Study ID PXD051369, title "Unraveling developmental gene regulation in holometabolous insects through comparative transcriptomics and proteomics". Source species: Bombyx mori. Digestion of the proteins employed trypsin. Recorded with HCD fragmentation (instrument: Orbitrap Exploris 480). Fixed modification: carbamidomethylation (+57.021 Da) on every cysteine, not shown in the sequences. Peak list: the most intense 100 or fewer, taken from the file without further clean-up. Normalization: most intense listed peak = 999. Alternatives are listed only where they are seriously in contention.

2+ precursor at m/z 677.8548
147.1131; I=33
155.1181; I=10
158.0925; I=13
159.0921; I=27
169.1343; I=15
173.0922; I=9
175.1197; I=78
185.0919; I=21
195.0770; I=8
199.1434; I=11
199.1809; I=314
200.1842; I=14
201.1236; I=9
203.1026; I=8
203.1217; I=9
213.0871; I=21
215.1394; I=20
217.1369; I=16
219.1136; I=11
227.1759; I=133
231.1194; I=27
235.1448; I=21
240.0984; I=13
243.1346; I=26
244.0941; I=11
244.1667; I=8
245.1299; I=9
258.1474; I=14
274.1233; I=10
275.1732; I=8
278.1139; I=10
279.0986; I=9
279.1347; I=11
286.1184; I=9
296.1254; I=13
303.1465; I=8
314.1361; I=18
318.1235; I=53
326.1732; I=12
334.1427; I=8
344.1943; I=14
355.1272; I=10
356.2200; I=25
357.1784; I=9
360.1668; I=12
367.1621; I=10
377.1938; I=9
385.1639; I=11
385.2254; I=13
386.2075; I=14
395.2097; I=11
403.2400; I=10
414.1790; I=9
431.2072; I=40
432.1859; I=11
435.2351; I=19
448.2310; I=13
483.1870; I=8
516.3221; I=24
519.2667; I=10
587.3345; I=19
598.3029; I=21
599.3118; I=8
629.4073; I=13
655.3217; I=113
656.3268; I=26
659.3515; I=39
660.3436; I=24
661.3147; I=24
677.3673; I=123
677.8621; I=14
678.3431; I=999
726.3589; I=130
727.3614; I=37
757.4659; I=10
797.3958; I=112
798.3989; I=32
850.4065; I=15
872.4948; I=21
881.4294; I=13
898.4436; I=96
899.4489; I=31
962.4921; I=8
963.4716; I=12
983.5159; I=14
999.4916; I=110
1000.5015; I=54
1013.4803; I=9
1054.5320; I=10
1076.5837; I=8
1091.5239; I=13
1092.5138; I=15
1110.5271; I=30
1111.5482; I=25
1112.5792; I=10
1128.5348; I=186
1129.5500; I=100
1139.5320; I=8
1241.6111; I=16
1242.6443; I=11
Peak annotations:
y2	279.13
y3	435.24
y4	598.30
y5	655.32
y6	726.36
y7	797.40
y8	898.44
y9	999.49
y10	1128.53
y11	1241.61
b2	227.18
b3	356.22
b10	1076.58
y10-H2O	1110.53
a2	199.18
internal TA	173.09
internal TT-H2O	185.09
internal TT	203.10
internal IE-CO	215.14
internal IE	243.13
internal GYR	377.19
internal AGYR	448.23
a2 M+1	200.18
y4 M+1	599.31
y5 M+1	656.33
y6 M+1	727.36
y7 M+1	798.40
y8 M+1	899.45
y9 M+1	1000.50
Candidate: LIETTAAGYRYP (very strong)
Mods: none
Molecular formula: C62H95N15O19
Matched intensity: 42%
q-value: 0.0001
Measured neutral mass: 1353.695 Da